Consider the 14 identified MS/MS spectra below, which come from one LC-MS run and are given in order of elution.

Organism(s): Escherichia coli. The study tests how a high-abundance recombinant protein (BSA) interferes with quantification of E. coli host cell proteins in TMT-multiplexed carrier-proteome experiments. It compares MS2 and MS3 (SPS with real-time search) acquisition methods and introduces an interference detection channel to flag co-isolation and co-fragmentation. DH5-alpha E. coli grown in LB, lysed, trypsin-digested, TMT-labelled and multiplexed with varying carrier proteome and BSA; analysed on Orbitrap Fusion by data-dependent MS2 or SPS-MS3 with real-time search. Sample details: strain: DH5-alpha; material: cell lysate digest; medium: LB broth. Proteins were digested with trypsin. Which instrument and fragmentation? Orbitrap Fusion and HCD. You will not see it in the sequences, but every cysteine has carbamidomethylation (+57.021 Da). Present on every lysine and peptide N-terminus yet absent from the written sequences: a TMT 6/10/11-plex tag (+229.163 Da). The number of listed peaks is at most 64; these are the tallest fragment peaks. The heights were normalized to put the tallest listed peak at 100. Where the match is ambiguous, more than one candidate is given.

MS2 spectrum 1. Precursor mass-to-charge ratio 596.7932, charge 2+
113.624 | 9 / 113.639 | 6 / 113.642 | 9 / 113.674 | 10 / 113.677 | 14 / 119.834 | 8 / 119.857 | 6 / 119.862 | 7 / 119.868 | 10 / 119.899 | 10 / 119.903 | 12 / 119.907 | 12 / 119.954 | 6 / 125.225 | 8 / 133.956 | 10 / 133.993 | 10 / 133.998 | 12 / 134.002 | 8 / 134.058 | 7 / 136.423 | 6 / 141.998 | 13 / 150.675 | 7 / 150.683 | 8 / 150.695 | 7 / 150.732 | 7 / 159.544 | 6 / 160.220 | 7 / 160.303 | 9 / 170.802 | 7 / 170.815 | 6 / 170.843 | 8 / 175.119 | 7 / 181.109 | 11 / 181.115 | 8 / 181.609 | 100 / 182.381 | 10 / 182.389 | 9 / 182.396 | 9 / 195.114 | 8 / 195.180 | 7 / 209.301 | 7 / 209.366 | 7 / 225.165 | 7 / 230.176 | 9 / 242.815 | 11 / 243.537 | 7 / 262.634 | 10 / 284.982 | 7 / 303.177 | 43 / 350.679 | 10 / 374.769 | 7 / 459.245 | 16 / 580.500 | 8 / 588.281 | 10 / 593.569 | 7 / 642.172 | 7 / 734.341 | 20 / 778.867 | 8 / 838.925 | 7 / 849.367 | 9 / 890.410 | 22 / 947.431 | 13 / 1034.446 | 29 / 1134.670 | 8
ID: NDTSAGDGAR [95%]
Marked peaks: 175.119 y1, 303.177 y3, 459.245 b2, 588.281 precursor-NH3++, 734.341 y8, 849.367 y9, 890.410 b7, 947.431 b8

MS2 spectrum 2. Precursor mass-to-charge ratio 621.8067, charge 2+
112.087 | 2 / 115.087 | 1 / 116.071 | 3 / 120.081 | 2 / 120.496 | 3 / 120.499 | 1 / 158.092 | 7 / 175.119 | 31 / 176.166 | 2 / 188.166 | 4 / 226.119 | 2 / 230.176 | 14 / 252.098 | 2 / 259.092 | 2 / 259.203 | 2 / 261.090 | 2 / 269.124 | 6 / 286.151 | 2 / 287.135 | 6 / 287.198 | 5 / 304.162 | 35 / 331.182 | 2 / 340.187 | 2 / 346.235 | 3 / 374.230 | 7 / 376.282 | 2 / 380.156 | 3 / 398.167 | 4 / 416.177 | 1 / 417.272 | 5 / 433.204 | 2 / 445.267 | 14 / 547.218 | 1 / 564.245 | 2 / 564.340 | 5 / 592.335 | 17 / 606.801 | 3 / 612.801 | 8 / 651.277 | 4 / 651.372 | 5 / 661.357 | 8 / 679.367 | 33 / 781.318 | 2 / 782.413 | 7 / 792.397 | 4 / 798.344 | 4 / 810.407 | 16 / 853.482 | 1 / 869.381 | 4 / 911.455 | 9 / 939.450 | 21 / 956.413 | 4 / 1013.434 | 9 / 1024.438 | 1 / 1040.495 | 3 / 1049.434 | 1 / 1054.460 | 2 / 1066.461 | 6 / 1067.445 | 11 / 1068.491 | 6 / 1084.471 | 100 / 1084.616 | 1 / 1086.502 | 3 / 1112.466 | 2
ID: GSAFSMEER [99%]
Marked peaks: 112.087 Imm-R-NH3, 120.081 Imm-F, 158.092 y1-NH3, 175.119 y1, 259.092 int. EE, 261.090 int. ME, 286.151 y2-H2O, 287.135 y2-NH3, 304.162 y2, 416.177 y3-NH3, 433.204 y3, 547.218 y4-NH3, 564.245 y4, 592.335 b4, 612.801 precursor-H2O++, 651.277 y5, 661.357 b5-H2O, 679.367 b5, 781.318 y6-NH3, 792.397 b6-H2O, 798.344 y6, 810.407 b6, 869.381 y7, 911.455 a7, 939.450 b7, 956.413 y8, 1040.495 a8, 1068.491 b8

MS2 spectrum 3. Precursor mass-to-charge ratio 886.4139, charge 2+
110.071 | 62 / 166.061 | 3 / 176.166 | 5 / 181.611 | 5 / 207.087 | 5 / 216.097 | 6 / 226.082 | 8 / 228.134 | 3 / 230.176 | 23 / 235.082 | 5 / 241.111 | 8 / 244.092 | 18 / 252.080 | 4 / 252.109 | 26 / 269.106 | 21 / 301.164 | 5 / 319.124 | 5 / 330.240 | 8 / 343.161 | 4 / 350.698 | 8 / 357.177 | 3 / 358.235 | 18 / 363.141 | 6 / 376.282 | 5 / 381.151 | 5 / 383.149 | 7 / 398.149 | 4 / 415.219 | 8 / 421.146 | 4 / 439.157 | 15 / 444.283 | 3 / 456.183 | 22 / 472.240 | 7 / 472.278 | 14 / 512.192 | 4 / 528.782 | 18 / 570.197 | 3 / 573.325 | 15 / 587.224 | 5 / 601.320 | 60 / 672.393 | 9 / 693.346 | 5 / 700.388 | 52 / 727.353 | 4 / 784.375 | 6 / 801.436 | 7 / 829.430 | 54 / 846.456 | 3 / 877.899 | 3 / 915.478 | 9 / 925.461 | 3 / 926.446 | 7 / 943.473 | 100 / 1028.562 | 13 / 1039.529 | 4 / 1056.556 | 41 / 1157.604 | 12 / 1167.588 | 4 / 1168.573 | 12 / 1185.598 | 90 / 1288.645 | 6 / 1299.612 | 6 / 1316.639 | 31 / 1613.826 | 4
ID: QNEVENLEMHNEG [99%]
Marked peaks: 110.071 Imm-H, 216.097 int. NE-CO, 226.082 int. NE-H2O, 228.134 int. NL, 241.111 int. MH-CO, 244.092 int. NE, 252.109 int. HN, 269.106 int. MH, 319.124 y3, 330.240 a1, 343.161 int. NEV, 357.177 int. ENL, 358.235 b1, 363.141 int. HNE-H2O, 381.151 int. HNE, 383.149 int. MHN, 398.149 int. EMH, 439.157 y4-NH3, 444.283 a2, 456.183 y4, 472.278 b2, 512.192 int. EMHN, 570.197 y5-NH3, 573.325 a3, 587.224 y5, 601.320 b3, 672.393 a4, 700.388 b4, 727.353 b10++, 784.375 b11++, 801.436 a5, 829.430 b5, 877.899 precursor-NH3++, 915.478 a6, 925.461 b6-H2O, 926.446 b6-NH3, 943.473 b6, 1028.562 a7, 1039.529 b7-NH3, 1056.556 b7, 1157.604 a8, 1167.588 b8-H2O, 1168.573 b8-NH3, 1185.598 b8, 1288.645 a9, 1299.612 b9-NH3, 1316.639 b9

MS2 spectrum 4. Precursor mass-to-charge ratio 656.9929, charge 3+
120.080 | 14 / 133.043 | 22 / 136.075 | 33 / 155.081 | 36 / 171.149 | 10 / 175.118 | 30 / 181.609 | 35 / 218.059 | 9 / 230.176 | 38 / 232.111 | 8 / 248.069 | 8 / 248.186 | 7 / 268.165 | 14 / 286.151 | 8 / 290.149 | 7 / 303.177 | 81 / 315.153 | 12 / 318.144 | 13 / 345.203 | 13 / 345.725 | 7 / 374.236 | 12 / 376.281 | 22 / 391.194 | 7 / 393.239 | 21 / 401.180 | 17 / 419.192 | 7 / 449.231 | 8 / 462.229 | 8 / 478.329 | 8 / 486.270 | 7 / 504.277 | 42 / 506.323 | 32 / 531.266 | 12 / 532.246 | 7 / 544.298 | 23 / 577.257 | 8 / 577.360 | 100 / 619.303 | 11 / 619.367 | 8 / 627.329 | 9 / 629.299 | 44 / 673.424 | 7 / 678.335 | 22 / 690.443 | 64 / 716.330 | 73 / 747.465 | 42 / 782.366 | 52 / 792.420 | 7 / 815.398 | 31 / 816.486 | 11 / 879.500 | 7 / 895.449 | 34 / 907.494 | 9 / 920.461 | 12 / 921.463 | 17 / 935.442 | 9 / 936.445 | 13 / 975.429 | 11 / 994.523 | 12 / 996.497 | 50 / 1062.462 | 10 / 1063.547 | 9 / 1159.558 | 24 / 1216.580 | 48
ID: YLAIGCSCVSPNDQR [99%]
Marked peaks: 133.043 Imm-C(cam), 136.075 Imm-Y, 175.118 y1, 218.059 int. GC, 248.069 int. CS, 286.151 y2-NH3, 303.177 y2, 315.153 y5++, 401.180 y3-NH3, 532.246 y4, 577.360 b3, 629.299 y5, 690.443 b4, 716.330 y6, 747.465 b5, 815.398 y7, 879.500 a6, 907.494 b6, 975.429 y8, 994.523 b7, 1062.462 y9

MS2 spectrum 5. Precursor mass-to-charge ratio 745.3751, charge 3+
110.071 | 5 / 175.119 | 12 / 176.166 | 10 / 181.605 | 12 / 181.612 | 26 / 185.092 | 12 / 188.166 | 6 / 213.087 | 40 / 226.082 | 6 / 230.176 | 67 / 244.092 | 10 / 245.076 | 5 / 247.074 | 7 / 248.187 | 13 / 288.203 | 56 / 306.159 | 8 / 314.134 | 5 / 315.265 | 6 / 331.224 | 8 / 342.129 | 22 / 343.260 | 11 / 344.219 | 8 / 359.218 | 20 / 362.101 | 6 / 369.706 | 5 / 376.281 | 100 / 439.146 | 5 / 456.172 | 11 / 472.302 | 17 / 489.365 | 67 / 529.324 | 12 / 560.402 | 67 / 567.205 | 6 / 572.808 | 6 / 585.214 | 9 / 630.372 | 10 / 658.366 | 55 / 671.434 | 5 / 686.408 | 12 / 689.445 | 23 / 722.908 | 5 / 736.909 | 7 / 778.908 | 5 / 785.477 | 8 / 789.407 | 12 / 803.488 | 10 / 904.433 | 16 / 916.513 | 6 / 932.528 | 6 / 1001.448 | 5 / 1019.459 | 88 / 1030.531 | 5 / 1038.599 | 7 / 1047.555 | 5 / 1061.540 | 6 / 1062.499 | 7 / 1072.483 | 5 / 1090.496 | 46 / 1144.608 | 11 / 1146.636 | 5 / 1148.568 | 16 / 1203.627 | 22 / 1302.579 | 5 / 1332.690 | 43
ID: ELGEMDDAPDENEALK [99%]
Marked peaks: 185.092 int. PD-CO, 213.087 int. PD, 226.082 int. EN-H2O, 244.092 int. EN, 245.076 int. DE, 247.074 int. MD, 331.224 a1, 342.129 int. PDE, 359.218 b1, 362.101 int. MDD, 376.281 y1, 456.172 int. PDEN, 472.302 b2, 489.365 y2, 529.324 b3, 560.402 y3, 572.808 y8++, 630.372 a4, 658.366 b4, 671.434 y4-H2O, 689.445 y4, 785.477 y5-H2O, 789.407 b5, 803.488 y5, 904.433 b6, 932.528 y6, 1001.448 b7-H2O, 1019.459 b7, 1030.531 y7-NH3, 1047.555 y7, 1062.499 a8, 1072.483 b8-H2O, 1090.496 b8, 1144.608 y8, 1302.579 b10

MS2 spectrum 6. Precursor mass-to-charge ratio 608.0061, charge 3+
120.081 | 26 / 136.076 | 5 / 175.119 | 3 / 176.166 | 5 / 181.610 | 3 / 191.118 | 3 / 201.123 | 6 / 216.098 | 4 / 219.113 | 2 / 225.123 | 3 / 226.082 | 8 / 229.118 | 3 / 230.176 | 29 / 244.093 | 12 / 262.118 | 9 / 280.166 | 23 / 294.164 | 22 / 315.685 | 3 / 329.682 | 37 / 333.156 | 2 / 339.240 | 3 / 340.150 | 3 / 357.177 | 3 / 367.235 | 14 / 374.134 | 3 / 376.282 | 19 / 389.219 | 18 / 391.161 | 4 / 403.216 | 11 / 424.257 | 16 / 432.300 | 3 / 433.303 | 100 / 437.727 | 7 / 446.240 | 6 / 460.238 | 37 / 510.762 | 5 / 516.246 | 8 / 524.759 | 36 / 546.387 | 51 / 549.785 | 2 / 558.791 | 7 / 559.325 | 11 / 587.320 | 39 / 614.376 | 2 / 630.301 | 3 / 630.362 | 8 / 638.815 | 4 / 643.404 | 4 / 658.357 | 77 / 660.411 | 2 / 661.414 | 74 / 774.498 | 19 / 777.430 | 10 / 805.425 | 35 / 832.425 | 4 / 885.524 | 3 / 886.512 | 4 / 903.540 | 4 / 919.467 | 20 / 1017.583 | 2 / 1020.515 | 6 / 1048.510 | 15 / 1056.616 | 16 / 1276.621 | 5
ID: HGYAFNELDLGK [99%]
Marked peaks: 120.081 Imm-F, 136.076 Imm-Y, 191.118 int. AF-CO, 201.123 int. LD-CO, 216.098 int. NE-CO, 219.113 int. AF, 226.082 int. NE-H2O, 229.118 int. LD, 244.093 int. NE, 262.118 int. FN, 294.164 b3++, 329.682 b4++, 333.156 int. AFN, 339.240 a1, 357.177 int. NEL, 367.235 b1, 376.282 y1, 391.161 int. FNE, 403.216 b5++, 424.257 b2, 433.303 y2, 460.238 b6++, 516.246 b7-NH3++, 524.759 b7++, 546.387 y3, 559.325 a3, 587.320 b3, 630.301 b9-NH3++, 630.362 a4, 638.815 b9++, 643.404 y4-H2O, 658.357 b4, 661.414 y4, 774.498 y5, 777.430 a5, 805.425 b5, 885.524 y6-H2O, 886.512 y6-NH3, 903.540 y6, 919.467 b6, 1017.583 y7, 1020.515 a7, 1048.510 b7, 1276.621 b9

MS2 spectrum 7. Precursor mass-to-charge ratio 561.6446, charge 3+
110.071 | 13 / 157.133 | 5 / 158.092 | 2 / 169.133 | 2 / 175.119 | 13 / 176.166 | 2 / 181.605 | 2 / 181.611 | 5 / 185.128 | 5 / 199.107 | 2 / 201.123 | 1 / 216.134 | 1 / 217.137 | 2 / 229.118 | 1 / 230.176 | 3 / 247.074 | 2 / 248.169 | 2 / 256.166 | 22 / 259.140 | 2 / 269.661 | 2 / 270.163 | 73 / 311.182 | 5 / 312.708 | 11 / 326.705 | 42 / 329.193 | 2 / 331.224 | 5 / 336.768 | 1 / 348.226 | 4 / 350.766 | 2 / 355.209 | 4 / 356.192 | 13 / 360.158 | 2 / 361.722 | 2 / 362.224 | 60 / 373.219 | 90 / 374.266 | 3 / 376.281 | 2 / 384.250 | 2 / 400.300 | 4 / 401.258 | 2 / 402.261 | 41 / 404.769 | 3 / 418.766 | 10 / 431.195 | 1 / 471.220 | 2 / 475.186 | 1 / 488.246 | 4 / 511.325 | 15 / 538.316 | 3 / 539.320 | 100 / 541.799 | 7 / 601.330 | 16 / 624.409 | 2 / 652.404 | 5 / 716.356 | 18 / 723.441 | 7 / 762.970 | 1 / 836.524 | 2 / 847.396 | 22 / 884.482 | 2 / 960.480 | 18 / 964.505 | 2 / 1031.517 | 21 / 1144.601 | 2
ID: TAHIALMDIDPTR [99%]
Marked peaks: 110.071 Imm-H, 157.133 int. IA-CO, 158.092 y1-NH3, 175.119 y1, 185.128 int. IA, 199.107 int. PT, 201.123 int. DI-CO, 229.118 int. DI, 247.074 int. MD, 259.140 y2-NH3, 270.163 b3++, 326.705 b4++, 331.224 b1, 355.209 y3-H2O, 356.192 y3-NH3, 360.158 int. LMD, 362.224 b5++, 373.219 y3, 374.266 a2, 384.250 b2-H2O, 402.261 b2, 418.766 b6++, 431.195 int. ALMD, 471.220 y4-NH3, 475.186 int. MDID, 488.246 y4, 511.325 a3, 539.320 b3, 541.799 b8++, 601.330 y5, 624.409 a4, 652.404 b4, 716.356 y6, 723.441 b5, 836.524 b6, 847.396 y7, 960.480 y8, 1031.517 y9, 1144.601 y10

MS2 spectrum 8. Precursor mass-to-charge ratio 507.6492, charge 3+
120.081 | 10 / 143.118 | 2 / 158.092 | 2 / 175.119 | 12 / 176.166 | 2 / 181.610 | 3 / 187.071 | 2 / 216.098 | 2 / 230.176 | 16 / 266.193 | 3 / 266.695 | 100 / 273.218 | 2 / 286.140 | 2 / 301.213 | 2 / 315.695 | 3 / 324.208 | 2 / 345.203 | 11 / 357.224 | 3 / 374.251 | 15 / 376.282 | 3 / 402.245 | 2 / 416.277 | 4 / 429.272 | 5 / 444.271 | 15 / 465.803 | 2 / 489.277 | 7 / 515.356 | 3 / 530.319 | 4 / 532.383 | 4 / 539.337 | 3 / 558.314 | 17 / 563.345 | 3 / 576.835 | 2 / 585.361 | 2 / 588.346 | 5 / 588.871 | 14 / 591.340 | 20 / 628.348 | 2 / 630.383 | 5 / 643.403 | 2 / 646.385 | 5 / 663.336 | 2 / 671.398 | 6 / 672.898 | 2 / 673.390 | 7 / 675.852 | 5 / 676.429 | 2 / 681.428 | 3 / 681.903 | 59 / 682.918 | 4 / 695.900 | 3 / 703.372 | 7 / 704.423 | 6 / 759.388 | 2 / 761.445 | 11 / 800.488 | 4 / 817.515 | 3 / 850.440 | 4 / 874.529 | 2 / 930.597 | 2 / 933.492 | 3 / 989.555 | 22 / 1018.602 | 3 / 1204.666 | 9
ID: DVFLGLDKR [99%]
Marked peaks: 120.081 Imm-F, 158.092 y1-NH3, 175.119 y1, 266.695 y2++, 286.140 int. GLD, 315.695 y3-NH3++, 324.208 y3++, 345.203 b1, 416.277 a2, 444.271 b2, 465.803 y6++, 515.356 y2-NH3, 532.383 y2, 539.337 y7++, 563.345 a3, 588.871 y8++, 591.340 b3, 630.383 y3-NH3, 643.403 int. GLDK, 676.429 a4, 704.423 b4, 761.445 b5, 800.488 y5-NH3, 817.515 y5, 874.529 b6, 930.597 y6, 989.555 b7

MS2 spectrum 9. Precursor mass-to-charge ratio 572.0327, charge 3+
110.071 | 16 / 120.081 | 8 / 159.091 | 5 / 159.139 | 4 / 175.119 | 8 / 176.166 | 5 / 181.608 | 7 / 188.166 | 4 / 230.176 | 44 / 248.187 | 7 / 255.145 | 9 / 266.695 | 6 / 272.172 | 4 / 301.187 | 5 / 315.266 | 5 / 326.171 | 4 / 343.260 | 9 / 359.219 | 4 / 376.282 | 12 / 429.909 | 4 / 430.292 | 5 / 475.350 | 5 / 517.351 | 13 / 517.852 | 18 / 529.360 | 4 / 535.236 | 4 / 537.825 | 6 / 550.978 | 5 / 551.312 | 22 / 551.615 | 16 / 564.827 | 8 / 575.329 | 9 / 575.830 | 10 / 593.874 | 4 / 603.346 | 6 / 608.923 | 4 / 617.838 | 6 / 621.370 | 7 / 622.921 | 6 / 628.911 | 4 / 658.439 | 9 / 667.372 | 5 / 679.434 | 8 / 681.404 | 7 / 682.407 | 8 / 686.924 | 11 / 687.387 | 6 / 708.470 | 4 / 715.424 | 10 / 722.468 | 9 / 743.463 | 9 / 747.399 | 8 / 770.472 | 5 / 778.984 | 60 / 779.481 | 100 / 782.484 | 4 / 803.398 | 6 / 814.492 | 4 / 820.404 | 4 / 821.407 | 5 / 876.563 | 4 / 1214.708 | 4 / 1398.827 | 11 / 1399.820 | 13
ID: LSVFKPIAQPR [90%]
Marked peaks: 120.081 Imm-F, 175.119 y1, 255.145 y2-NH3, 272.172 y2, 315.266 a1, 343.260 b1, 430.292 b2, 517.351 b5++, 529.360 b3, 681.404 y6, 770.472 b10++

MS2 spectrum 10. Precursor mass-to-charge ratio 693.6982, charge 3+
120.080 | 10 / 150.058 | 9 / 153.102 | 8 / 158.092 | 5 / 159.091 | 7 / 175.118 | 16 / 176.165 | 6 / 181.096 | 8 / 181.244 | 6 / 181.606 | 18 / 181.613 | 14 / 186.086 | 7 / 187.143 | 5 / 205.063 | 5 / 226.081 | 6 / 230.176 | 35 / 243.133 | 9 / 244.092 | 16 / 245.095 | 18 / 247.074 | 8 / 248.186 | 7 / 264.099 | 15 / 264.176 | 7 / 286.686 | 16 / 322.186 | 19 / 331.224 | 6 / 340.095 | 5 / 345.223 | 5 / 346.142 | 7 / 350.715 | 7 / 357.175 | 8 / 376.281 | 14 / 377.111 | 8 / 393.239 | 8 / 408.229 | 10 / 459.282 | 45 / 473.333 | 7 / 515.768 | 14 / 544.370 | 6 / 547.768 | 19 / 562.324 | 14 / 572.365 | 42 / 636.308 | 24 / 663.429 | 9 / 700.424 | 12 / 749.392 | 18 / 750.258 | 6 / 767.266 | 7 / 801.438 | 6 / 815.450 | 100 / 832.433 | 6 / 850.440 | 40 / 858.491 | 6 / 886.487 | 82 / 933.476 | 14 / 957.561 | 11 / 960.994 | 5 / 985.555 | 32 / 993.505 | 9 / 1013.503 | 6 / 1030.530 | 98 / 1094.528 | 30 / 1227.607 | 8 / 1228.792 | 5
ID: TQLQDAVPM[Oxidation]TLGQEFR [99%]
Marked peaks: 120.080 Imm-F, 158.092 y1-NH3, 175.118 y1, 186.086 int. GQ, 244.092 int. QD, 245.095 int. PM[Oxidation], 322.186 y2, 331.224 b1, 346.142 int. PM[Oxidation]T, 357.175 int. LQD, 459.282 b2, 515.768 y9-CH4SO++, 544.370 a3, 547.768 y9++, 572.365 b3, 636.308 y5, 700.424 b4, 749.392 y6, 815.450 b5, 832.433 y7-H2O, 850.440 y7, 858.491 a6, 886.487 b6, 933.476 y8-CH4SO, 957.561 a7, 985.555 b7, 1030.530 y9-CH4SO, 1094.528 y9

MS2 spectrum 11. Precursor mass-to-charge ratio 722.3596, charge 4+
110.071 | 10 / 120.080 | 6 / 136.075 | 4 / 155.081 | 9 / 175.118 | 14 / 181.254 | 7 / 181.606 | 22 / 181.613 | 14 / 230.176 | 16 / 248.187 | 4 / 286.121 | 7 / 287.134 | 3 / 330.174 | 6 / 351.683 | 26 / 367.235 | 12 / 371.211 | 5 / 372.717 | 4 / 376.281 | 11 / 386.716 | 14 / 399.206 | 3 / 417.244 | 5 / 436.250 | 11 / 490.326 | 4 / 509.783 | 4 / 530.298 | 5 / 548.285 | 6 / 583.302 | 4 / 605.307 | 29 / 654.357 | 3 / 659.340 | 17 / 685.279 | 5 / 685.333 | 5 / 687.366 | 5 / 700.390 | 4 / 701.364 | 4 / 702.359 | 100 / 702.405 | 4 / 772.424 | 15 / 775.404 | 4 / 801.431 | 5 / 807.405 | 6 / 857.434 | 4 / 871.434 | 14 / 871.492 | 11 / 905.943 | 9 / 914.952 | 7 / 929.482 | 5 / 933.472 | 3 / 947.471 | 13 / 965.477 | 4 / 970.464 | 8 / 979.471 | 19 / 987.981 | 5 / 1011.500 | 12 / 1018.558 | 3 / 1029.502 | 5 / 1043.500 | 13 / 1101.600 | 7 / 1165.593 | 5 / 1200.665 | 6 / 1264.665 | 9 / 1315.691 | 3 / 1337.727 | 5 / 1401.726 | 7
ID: HYEIVFM[Oxidation]VHPDQSEQVPGMIER [99%]
Marked peaks: 110.071 Imm-H, 120.080 Imm-F, 136.075 Imm-Y, 155.081 int. PG, 175.118 y1, 286.121 int. PGM, 287.134 y2-NH3, 330.174 b3++, 351.683 y6++, 367.235 b1, 386.716 b4++, 399.206 int. PGMI, 417.244 y3, 436.250 b5++, 509.783 b6++, 530.298 b2, 548.285 y4, 583.302 b7++, 605.307 y5, 659.340 b3, 685.279 int. PDQSEQ, 685.333 y6-NH3, 701.364 b9++, 702.359 y6, 772.424 b4, 801.431 y7, 807.405 b11++, 871.434 b12++, 871.492 b5, 905.943 b13-H2O++, 914.952 b13++, 929.482 y8, 970.464 b14-H2O++, 979.471 b14++, 1018.558 b6, 1043.500 b15++, 1101.600 b7-CH4SO, 1165.593 b7, 1200.665 b8-CH4SO, 1264.665 b8, 1337.727 b9-CH4SO, 1401.726 b9

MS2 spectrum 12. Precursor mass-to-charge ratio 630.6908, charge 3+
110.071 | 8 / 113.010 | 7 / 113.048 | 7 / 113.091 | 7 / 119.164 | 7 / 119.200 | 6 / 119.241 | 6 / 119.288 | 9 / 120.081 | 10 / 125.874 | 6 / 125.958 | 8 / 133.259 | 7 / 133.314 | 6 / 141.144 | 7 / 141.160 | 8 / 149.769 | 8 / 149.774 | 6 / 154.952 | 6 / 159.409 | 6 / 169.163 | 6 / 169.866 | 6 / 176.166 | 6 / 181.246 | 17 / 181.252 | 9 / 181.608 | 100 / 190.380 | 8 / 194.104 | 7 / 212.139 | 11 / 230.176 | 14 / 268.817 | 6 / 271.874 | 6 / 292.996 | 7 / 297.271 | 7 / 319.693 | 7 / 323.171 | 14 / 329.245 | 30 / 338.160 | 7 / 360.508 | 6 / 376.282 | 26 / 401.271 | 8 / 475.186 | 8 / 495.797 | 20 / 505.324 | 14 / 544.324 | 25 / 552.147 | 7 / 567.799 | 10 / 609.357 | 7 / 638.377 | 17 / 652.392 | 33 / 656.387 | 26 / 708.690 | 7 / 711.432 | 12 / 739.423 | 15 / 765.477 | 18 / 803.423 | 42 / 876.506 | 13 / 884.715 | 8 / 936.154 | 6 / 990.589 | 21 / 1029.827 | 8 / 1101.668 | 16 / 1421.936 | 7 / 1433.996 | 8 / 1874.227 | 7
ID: VPETM[Oxidation]PPQLFEK [99%]
Marked peaks: 120.081 Imm-F, 323.171 int. PPQ, 329.245 b1, 376.282 y1, 475.186 int. PETM[Oxidation], 495.797 y6++, 505.324 y2, 544.324 y7++, 609.357 precursor-CH4SO+++, 638.377 b4-H2O, 652.392 y3, 656.387 b4, 739.423 b5-CH4SO, 765.477 y4, 803.423 b5, 876.506 y5-NH3, 990.589 y6

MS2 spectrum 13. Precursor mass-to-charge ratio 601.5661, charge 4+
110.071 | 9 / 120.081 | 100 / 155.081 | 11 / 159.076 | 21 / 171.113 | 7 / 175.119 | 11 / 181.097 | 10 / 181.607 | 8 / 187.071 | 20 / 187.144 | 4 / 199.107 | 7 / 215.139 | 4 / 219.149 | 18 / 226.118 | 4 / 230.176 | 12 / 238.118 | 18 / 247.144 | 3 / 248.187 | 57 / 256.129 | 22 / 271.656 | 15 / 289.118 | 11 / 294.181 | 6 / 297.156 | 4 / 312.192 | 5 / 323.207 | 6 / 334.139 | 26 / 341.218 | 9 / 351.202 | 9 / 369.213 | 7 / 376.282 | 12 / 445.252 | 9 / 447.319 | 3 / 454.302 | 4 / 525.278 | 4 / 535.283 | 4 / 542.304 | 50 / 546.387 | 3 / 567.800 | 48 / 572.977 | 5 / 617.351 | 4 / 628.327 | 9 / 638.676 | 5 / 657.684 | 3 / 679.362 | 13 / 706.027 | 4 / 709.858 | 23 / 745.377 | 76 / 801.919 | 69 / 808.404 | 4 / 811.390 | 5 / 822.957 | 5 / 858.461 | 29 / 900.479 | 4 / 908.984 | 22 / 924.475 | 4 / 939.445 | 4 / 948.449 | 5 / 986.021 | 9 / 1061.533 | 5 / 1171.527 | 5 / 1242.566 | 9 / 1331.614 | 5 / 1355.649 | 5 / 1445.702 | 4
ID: DAFVGPTLIAYSMEHPGAAAR [90%]
Marked peaks: 110.071 Imm-H, 120.081 Imm-F, 175.119 y1, 226.118 int. PGA, 238.118 int. GPT-H2O, 256.129 int. GPT, 271.656 y6++, 294.181 int. PTL-H2O, 297.156 int. PGAA, 312.192 int. PTL, 369.213 int. GPTL, 445.252 y5, 525.278 y6-NH3, 542.304 y6, 679.362 y7, 808.404 y8, 939.445 y9, 1171.527 y11-H2O, 1242.566 y12-H2O, 1355.649 y13-H2O

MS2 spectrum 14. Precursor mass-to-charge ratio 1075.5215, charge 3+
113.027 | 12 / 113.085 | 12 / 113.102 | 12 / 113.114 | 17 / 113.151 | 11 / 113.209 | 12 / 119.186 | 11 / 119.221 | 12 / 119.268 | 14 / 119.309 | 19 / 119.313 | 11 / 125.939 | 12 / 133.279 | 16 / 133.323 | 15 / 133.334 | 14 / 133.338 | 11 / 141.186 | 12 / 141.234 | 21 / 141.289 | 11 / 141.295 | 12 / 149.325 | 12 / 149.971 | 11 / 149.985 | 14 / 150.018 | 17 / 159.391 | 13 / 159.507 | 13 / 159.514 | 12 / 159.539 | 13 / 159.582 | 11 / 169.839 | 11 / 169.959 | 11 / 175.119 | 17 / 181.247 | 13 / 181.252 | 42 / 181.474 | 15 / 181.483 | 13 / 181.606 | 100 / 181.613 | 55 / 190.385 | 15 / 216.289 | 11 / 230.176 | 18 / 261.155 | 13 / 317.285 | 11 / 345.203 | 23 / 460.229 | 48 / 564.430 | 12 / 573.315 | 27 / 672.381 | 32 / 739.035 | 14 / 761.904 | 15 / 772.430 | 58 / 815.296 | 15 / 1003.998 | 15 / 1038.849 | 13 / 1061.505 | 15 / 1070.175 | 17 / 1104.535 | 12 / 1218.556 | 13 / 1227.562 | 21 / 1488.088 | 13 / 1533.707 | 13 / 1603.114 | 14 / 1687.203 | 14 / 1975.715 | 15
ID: DDIVWTYSGVRPLCDDESDSPQAITR [90%]
Marked peaks: 175.119 y1, 345.203 b1, 460.229 b2, 573.315 b3, 672.381 b4, 772.430 y7, 1003.998 b15++, 1061.505 b16++, 1104.535 b7-H2O, 1218.556 y11